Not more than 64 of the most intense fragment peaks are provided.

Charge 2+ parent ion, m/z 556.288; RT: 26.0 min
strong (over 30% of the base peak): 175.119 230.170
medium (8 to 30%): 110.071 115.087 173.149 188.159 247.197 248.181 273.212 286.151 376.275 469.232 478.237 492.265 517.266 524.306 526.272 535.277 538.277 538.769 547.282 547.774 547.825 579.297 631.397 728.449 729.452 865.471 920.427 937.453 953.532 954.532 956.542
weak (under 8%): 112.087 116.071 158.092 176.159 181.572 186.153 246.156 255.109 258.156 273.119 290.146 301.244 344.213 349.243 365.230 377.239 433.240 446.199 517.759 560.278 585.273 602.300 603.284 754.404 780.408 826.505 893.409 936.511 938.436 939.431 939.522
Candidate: (+229.16)-FDSSRDR
Certainty: very high, 98%
Intensity explained: 42%
Cleavages seen: 5 of 6
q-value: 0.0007
Identified fragments: 112.087 = immonium R-NH3; 158.092 = y1-NH3; 175.119 = y1; 230.170 = cleaved tag; 273.119 = y2-NH3; 290.146 = y2; 349.243 = a1; 377.239 = b1; 446.199 = int. DSSR; 469.232 = b6^2; 492.265 = b2; 547.282 = parent-H2O^2; 547.774 = parent-NH3^2; 579.297 = b3; 602.300 = y5-H2O; 603.284 = y5-NH3; 920.427 = b6-NH3; 937.453 = b6

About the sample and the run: Species: Mus musculus. The sample: strain: C57BL/6J background; material: hippocampus; time: postnatal day 20; extract: total proteome (phospho-enrichment flow-through), high-pH reversed-phase fraction; tmt mix: 5 control and 5 Ndr1/2 double knockout hippocampi; fraction: high-pH fraction 4. The protease here was trypsin. The peptide ions were fragmented by HCD; the mass spectrometer was Orbitrap Eclipse.